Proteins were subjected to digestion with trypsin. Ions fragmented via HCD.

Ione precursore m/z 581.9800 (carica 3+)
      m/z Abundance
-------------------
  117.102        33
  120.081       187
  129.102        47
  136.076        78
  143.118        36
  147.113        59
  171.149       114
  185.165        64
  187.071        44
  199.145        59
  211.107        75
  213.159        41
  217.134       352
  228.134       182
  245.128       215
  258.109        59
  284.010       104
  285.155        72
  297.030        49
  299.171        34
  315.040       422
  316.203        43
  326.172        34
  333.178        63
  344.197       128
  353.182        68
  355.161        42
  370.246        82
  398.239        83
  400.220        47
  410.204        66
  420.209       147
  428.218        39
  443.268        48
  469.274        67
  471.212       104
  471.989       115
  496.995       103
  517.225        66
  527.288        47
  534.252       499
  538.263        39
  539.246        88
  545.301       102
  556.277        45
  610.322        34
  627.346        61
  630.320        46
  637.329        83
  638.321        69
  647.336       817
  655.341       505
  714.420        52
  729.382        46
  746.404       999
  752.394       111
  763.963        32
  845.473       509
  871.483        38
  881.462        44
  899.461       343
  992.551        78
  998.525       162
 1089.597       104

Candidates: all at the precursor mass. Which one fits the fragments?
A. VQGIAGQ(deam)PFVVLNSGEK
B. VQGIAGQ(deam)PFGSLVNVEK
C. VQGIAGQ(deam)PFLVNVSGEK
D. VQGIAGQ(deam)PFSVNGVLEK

A
Compare the matched b and y ions: 18 for A, 13 for B, 15 for C and 13 for D.

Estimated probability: 99%
Ion assignments:
| m/z | ion |
|---|---|
| 120.081 | F immonium |
| 129.102 | y1-H2O+ |
| 147.113 | y1+ |
| 171.149 | int VV-CO |
| 185.165 | int VL-CO |
| 187.071 | int GQ(deam) |
| 199.145 | int VV |
| 211.107 | b2-NH3+ |
| 213.159 | int VL |
| 217.134 | int PF-CO |
| 228.134 | b2+ |
| 245.128 | int PF |
| 258.109 | int AGQ(deam) |
| 285.155 | b3+ |
| 299.171 | int QGI |
| 333.178 | y3+ |
| 344.197 | int PFV |
| 355.161 | int AGQ(deam)P |
| 370.246 | a4+ |
| 398.239 | b4+ |
| 420.209 | y4+ |
| 443.268 | int PFVV |
| 469.274 | b5+ |
| 517.225 | y5-NH3+ |
| 534.252 | y5+ |
| 545.301 | y10++ |
| 627.346 | a7+ |
| 637.329 | b7-H2O+ |
| 647.336 | y6+ |
| 655.341 | b7+ |
| 729.382 | y7-NH3+ |
| 746.404 | y7+ |
| 752.394 | b8+ |
| 845.473 | y8+ |
| 899.461 | b9+ |
| 992.551 | y9+ |
| 998.525 | b10+ |
| 1089.597 | y10+ |